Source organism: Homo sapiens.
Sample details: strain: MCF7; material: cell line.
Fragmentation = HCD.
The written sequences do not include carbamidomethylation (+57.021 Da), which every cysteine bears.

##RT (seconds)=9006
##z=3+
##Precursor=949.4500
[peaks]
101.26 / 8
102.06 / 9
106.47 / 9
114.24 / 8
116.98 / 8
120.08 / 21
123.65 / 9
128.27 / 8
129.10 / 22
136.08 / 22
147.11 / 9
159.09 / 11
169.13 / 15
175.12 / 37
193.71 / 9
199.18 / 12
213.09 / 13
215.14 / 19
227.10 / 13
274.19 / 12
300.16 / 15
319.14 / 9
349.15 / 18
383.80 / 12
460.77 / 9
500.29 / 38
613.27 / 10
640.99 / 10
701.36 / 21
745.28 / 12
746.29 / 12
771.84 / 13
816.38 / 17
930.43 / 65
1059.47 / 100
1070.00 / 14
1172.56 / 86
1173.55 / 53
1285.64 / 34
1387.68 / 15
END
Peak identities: y1 +R 175.12, y2 +V 274.19, y4 +PE 500.29, y6 +SN 701.36, y7 +D 816.38, y8 +N 930.43, y9 +E 1059.47, y10 +I 1172.56, y11 +L 1285.64, b6 745.28, b11++ 613.27, b21++ 1173.55, b14-H2O++ 771.84, int. TL 215.14, int. PE 227.10, int. NAY 349.15, imm E 102.06, imm Y 136.08
Suggested sequence: PKDDECPVVNAYATLIENDSNPEVR picked at isotope +1 - 90%
PTMs: only the fixed ones
Theoretical neutral mass: 2844.3236 Da
Species: Homo sapiens